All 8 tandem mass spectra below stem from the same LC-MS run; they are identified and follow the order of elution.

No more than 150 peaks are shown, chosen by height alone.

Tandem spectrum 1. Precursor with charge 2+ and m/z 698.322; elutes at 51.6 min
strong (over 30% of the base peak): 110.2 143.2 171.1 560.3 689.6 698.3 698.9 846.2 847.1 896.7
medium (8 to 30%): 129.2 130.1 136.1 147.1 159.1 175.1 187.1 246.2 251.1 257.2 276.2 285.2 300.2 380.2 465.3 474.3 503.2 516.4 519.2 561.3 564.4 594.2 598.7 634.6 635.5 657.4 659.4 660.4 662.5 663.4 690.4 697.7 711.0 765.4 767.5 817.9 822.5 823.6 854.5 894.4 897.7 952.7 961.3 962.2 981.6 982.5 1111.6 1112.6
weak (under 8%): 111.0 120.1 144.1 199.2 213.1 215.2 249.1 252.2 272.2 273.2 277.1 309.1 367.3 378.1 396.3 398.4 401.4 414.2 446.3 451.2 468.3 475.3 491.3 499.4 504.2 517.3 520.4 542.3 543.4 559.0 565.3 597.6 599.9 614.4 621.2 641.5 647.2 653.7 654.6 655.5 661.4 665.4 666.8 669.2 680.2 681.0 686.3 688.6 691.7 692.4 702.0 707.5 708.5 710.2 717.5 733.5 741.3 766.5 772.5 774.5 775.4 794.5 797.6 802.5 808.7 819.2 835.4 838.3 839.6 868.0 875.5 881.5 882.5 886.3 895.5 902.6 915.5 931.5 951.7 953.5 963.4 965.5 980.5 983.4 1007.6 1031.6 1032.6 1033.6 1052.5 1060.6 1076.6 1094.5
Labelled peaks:
* 147.1 = y1
* 378.1 = y4
* 465.3 = y5
* 594.2 = y6
* 854.5 = y8
* 1111.6 = y10
* 285.2 = b2
* 414.2 = b3
* 542.3 = b4
* 802.5 = b6
* 931.5 = b7
* 129.2 = y1-18
* 396.3 = b3-18
* 257.2 = a2
* 689.6 = prec-18^2
* 120.1 = Imm-F
* 1112.6 = y10 iso1
Suggested sequence: HFEQFIESGCAK (prob. 90%)
Observed mass: 1394.629 Da

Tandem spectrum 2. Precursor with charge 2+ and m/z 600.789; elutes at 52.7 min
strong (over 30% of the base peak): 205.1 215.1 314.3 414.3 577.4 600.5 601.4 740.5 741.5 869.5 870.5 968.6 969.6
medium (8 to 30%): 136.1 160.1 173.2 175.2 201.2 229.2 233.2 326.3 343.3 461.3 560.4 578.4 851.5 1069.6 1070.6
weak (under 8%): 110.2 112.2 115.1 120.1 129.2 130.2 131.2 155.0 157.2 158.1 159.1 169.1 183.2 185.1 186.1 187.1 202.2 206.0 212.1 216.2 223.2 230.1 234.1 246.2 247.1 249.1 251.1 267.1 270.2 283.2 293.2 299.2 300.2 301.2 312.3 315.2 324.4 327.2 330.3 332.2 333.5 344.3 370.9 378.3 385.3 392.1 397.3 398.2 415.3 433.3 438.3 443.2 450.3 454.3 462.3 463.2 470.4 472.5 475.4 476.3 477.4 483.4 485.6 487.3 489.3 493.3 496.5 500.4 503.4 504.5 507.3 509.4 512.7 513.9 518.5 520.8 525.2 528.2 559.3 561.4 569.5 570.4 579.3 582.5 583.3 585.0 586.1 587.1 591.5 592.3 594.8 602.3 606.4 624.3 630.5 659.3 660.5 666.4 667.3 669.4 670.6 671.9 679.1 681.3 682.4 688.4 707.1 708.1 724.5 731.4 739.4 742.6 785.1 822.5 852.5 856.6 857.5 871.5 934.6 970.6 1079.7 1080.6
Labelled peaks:
* 175.2 = y1
* 246.2 = y2
* 343.3 = y3
* 414.3 = y4
* 577.4 = y5
* 740.5 = y6
* 869.5 = y7
* 968.6 = y8
* 1069.6 = y9
* 233.2 = b2
* 332.2 = b3
* 461.3 = b4
* 624.3 = b5
* 157.2 = y1-18
* 229.2 = y2-17
* 326.3 = y3-17
* 397.3 = y4-17
* 560.4 = y5-17
* 851.5 = y7-18
* 215.1 = b2-18
* 314.3 = b3-18
* 205.1 = a2
* 433.3 = a4
* 136.1 = Imm-Y
* 415.3 = y4 iso1
* 462.3 = b4 iso1
* 561.4 = y5-17 iso1
* 578.4 = y5 iso1
* 741.5 = y6 iso1
* 870.5 = y7 iso1
* 969.6 = y8 iso1
* 1070.6 = y9 iso1
Suggested sequence: MTVEYYAPAR (prob. 99%)
Modifications: none | Molecular formula: C54H81N13O16S | Observed mass: 1199.563 Da

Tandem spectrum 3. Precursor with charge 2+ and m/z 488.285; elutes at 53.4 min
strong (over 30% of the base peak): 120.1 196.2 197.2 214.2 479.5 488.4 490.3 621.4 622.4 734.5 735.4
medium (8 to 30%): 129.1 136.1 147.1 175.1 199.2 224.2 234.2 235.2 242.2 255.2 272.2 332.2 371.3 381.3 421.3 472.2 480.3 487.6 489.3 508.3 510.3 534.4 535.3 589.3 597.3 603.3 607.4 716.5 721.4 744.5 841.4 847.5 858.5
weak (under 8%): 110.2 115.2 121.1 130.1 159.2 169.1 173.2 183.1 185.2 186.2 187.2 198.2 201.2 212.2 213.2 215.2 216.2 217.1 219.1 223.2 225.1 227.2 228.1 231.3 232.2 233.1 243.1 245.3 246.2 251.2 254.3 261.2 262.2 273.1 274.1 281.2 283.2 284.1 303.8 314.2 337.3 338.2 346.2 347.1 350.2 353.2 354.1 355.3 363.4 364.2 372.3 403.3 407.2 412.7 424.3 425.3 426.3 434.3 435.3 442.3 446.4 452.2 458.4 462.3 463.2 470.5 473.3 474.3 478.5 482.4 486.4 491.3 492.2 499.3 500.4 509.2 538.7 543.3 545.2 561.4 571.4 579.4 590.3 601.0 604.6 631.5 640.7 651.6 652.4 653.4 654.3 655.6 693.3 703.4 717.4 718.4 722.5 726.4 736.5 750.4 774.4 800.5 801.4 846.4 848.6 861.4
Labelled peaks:
* 175.1 = y1
* 272.2 = y2
* 371.3 = y3
* 534.4 = y4
* 621.4 = y5
* 734.5 = y6
* 847.5 = y7
* 242.2 = b2
* 355.3 = b3
* 442.3 = b4
* 801.4 = b7
* 255.2 = y2-17
* 603.3 = y5-18
* 224.2 = b2-18
* 337.3 = b3-18
* 425.3 = b4-17
* 214.2 = a2
* 479.5 = prec-18^2
* 136.1 = Imm-Y
* 372.3 = y3 iso1
* 535.3 = y4 iso1
* 622.4 = y5 iso1
* 735.4 = y6 iso1
* 848.6 = y7 iso1
Suggested sequence: QIISYVPR (prob. 99%)
Modifications: none | Molecular formula: C45H74N12O12 | Observed mass: 974.555 Da

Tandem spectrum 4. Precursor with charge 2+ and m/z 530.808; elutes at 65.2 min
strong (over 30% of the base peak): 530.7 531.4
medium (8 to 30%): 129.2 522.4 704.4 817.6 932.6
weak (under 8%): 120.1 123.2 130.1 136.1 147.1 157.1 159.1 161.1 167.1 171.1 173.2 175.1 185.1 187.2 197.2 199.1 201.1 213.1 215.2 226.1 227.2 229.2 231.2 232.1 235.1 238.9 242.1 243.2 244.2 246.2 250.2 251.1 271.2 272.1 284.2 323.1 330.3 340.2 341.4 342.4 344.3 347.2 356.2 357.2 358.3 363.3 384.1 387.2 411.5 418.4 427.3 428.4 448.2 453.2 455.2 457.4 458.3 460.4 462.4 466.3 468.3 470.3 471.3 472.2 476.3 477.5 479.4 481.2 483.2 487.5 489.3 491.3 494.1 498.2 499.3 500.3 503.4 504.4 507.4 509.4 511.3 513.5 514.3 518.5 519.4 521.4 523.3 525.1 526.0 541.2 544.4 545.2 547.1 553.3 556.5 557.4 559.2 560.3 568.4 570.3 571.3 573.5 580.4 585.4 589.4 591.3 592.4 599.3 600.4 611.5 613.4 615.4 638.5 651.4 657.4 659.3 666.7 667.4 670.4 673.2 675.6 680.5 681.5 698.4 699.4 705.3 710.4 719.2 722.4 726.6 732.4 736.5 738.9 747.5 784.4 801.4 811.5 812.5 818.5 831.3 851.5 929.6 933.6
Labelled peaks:
* 147.1 = y1
* 250.2 = y2
* 363.3 = y3
* 462.4 = y4
* 591.3 = y5
* 704.4 = y6
* 817.6 = y7
* 932.6 = y8
* 244.2 = b2
* 357.2 = b3
* 470.3 = b4
* 599.3 = b5
* 698.4 = b6
* 811.5 = b7
* 129.2 = y1-18
* 232.1 = y2-18
* 226.1 = b2-18
* 227.2 = b2-17
* 340.2 = b3-17
* 680.5 = b6-18
* 681.5 = b6-17
* 358.3 = b3 iso1
* 600.4 = b5 iso1
* 699.4 = b6 iso1
* 705.3 = y6 iso1
* 818.5 = y7 iso1
* 933.6 = y8 iso1
Suggested sequence: KDILEVICK (prob. 90%)
Observed mass: 1059.601 Da

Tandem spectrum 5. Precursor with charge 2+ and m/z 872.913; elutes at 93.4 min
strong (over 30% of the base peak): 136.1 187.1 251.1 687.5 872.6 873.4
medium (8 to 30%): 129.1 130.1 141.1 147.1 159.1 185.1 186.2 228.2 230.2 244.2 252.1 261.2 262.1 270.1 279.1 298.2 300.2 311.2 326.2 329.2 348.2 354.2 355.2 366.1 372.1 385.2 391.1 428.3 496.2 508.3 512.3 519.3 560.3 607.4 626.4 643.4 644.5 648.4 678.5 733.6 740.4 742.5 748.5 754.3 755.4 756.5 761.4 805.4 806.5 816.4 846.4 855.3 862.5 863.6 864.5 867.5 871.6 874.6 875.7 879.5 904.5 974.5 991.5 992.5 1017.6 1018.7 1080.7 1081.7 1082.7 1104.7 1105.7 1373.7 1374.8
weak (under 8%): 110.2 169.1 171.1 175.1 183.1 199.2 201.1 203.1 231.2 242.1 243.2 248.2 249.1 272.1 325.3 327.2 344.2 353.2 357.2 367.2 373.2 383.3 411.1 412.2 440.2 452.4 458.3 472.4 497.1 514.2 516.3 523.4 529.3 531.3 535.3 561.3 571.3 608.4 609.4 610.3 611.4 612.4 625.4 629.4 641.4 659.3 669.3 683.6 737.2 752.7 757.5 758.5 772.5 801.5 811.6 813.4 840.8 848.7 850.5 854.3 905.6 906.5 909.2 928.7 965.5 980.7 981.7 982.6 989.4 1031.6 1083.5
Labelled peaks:
* 175.1 = y1
* 519.3 = y4
* 648.4 = y5
* 761.4 = y6
* 862.5 = y7
* 991.5 = y8
* 1104.7 = y9
* 1373.7 = y12
* 687.5 = y12^2
* 187.1 = b2
* 244.2 = b3
* 372.1 = b4
* 641.4 = b7
* 754.3 = b8
* 261.2 = y2-17
* 974.5 = y8-17
* 169.1 = b2-18
* 354.2 = b4-18
* 355.2 = b4-17
* 508.3 = b6-18
* 159.1 = a2
* 344.2 = a4
* 863.6 = prec-18^2
* 992.5 = y8 iso1
* 1105.7 = y9 iso1
* 1374.8 = y12 iso1
Suggested sequence: GEGQPGDIETLEQLCR (prob. 90%)
Observed mass: 1743.811 Da

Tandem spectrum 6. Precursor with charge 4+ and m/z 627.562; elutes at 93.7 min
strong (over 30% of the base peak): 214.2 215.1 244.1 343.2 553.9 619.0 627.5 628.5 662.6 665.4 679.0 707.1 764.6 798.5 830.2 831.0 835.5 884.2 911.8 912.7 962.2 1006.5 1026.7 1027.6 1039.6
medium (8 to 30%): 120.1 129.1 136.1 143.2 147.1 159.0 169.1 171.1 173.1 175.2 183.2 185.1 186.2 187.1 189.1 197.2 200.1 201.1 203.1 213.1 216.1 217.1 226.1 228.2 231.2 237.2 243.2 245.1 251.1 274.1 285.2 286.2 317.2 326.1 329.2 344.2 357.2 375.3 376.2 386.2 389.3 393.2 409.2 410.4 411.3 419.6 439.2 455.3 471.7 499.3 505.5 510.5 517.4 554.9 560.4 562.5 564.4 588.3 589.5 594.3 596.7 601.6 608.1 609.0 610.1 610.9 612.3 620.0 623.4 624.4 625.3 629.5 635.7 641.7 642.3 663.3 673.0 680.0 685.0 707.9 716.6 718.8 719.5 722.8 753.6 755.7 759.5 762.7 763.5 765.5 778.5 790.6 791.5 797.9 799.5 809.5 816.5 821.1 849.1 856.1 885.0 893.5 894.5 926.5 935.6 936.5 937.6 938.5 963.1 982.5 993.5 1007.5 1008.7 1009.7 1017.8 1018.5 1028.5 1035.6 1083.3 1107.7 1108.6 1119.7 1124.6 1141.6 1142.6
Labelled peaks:
* 175.2 = y1
* 389.3 = y3
* 517.4 = y4
* 588.3 = y5
* 790.6 = y7
* 893.5 = y8
* 1006.5 = y9
* 1119.7 = y10
* 707.1 = y13^2
* 764.6 = y14^2
* 830.2 = y15^2
* 553.9 = y15^3
* 911.8 = y16^2
* 962.2 = y17^2
* 1026.7 = y18^2
* 1083.3 = y19^2
* 214.2 = b2
* 343.2 = b3
* 136.1 = Imm-Y
* 894.5 = y8 iso1
* 1007.5 = y9 iso1
Suggested sequence: VNEIETYMDGVHLICTTAKVDR (prob. 90%)
Observed mass: 2506.219 Da

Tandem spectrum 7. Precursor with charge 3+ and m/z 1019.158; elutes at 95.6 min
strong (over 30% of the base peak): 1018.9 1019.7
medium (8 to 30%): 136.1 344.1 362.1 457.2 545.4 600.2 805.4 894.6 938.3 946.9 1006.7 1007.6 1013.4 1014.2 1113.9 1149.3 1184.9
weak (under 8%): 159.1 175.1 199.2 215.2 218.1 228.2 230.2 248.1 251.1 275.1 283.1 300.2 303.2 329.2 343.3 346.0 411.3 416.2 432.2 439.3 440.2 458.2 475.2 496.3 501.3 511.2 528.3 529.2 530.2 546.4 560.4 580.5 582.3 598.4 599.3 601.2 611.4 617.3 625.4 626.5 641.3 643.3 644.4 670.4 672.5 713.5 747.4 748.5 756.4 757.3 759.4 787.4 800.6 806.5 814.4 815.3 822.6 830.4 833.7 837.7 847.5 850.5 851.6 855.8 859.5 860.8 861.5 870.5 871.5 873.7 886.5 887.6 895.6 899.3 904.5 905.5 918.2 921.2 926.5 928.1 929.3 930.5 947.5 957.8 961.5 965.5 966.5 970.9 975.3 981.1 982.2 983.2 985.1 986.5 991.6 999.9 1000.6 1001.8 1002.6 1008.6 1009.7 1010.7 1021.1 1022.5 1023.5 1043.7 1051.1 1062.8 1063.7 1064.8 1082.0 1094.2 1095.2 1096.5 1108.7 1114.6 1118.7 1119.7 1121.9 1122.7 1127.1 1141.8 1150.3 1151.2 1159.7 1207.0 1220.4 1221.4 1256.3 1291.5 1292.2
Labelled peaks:
* 175.1 = y1
* 303.2 = y2
* 432.2 = y3
* 545.4 = y4
* 747.4 = y6
* 894.6 = y7
* 1022.5 = y8
* 1159.7 = y9
* 938.3 = y16^2
* 1006.7 = y17^2
* 1113.9 = y19^2
* 1149.3 = y20^2
* 1184.9 = y21^2
* 1220.4 = y22^2
* 1291.5 = y24^2
* 946.9 = y27^3
* 218.1 = b2
* 275.1 = b3
* 362.1 = b4
* 475.2 = b5
* 617.3 = b7
* 830.4 = b10
* 344.1 = b4-18
* 599.3 = b7-18
* 1013.4 = prec-18^3
* 895.6 = y7 iso1
* 1023.5 = y8 iso1
Suggested sequence: NCGSLAAAAATLHQTQSALSHQFSDLEQR (prob. 90%)
Observed mass: 3054.452 Da

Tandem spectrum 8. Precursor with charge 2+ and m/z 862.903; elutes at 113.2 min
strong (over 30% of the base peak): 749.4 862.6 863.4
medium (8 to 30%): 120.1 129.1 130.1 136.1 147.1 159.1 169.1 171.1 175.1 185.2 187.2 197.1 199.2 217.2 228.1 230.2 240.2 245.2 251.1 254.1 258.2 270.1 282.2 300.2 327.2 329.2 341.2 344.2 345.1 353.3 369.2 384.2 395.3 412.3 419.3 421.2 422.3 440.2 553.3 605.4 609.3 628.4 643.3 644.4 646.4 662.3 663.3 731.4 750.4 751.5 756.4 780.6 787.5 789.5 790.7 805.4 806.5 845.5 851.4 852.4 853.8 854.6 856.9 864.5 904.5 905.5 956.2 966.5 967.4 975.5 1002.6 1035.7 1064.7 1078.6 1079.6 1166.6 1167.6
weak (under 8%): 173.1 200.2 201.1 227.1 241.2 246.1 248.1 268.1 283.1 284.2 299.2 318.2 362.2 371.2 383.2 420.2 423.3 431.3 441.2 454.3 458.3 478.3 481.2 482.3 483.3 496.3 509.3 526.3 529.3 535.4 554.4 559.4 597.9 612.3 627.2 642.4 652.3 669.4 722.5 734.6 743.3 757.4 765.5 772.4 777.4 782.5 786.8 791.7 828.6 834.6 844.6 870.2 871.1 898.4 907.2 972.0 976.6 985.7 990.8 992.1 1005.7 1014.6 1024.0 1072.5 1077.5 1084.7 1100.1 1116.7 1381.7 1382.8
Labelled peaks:
* 175.1 = y1
* 478.3 = y4
* 609.3 = y5
* 722.5 = y6
* 851.4 = y7
* 966.5 = y8
* 1079.6 = y9
* 1166.6 = y10
* 1381.7 = y12
* 789.5 = y14^2
* 245.2 = b2
* 344.2 = b3
* 431.3 = b4
* 559.4 = b5
* 646.4 = b6
* 1116.7 = b10
* 227.1 = b2-18
* 628.4 = b6-18
* 217.2 = a2
* 967.4 = y8 iso1
* 1167.6 = y10 iso1
* 1382.8 = y12 iso1
Suggested sequence: FPVSQSIDELMEACR (prob. 90%)
Observed mass: 1723.791 Da

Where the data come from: Digestion was done with trypsin. For these measurements the instrument was Orbitrap Fusion and fragmentation was done by HCD. MS2 resolution: low (0.5 m/z tolerance).